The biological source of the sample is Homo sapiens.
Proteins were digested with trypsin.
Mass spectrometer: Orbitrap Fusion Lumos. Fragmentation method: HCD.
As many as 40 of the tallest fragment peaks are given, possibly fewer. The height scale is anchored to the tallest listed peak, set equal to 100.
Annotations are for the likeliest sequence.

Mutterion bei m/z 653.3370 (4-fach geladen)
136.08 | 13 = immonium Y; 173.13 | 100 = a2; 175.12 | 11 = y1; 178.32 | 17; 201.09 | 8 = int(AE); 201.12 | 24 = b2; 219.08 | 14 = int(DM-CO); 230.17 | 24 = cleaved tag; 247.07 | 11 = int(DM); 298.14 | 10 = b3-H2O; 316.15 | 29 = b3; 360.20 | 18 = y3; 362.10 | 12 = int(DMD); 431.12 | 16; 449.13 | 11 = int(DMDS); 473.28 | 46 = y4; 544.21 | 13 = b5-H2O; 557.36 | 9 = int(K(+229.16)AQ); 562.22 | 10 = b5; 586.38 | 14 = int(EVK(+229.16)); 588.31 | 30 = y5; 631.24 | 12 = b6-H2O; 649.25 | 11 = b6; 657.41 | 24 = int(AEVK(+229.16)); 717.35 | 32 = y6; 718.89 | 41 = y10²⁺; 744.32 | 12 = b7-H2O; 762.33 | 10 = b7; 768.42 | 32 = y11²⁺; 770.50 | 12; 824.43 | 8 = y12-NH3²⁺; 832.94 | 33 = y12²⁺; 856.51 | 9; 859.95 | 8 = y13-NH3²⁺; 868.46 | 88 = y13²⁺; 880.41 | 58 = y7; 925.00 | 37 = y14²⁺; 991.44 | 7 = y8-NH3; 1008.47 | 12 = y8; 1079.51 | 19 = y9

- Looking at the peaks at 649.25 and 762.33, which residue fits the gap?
  The difference is 113.08, which corresponds to leucine or isoleucine (L/I), residue mass 113.08.

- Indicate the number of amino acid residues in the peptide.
  21 amino acid residues.

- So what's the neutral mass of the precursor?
  The expression (m/z − 1.00728) × 4 evaluates to 2609.319 Da.

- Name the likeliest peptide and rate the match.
  SLDMDSIIAEVK(+229.16)AQYEDIANR (99%)